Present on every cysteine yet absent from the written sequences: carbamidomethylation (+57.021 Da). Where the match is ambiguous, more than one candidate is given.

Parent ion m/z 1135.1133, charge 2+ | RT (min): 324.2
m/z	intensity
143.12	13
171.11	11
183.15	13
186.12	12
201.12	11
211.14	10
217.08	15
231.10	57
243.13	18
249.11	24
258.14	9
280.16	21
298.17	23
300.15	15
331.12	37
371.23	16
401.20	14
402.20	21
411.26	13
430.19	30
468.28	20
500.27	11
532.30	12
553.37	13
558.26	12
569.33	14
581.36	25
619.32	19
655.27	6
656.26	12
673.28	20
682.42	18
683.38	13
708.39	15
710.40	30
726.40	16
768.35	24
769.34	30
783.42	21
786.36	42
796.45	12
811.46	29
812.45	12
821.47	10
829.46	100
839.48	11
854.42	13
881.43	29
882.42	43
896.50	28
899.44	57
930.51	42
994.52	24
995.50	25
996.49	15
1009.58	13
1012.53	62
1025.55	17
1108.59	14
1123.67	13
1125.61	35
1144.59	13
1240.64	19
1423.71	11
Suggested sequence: SENVQDLLLLDVTPLSLGIET
Confidence: secure, 99%
Also possible: none found
PTMs: none
Chemical formula: C100H169N23O36
Error: +0.9 ppm
Backbone bonds with an ion: 15 of 20
Order not shown by the fragments: S1-E2, P14-L15, L17-I19, E20-T21
Assignments: 249.11 (y2), 532.30 (y5), 619.32 (y6), 829.46 (y8), 930.51 (y9), 217.08 (b2), 331.12 (b3), 430.19 (b4), 558.26 (b5), 673.28 (b6), 786.36 (b7), 899.44 (b8), 1012.53 (b9), 1125.61 (b10), 1240.64 (b11), 231.10 (y2-H2O), 401.20 (y4-H2O), 811.46 (y8-H2O), 655.27 (b6-H2O), 656.26 (b6-NH3), 768.35 (b7-H2O), 769.34 (b7-NH3), 881.43 (b8-H2O), 882.42 (b8-NH3), 994.52 (b9-H2O), 995.50 (b9-NH3), 1108.59 (b10-NH3), 402.20 (a4), 143.12 (int LG-CO), 171.11 (int LG), 183.15 (int PL-CO), 201.12 (int VT), 211.14 (int PL), 243.13 (int IE), 258.14 (int SLG), 280.16 (int VTP-H2O), 298.17 (int VTP), 300.15 (int GIE), 371.23 (int LSLG), 411.26 (int VTPL), 468.28 (int PLSLG), 581.36 (int PLSLGI)

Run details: The sample was sourced from Homo sapiens. Sample conditions: fraction: 02. Fragmentation: HCD.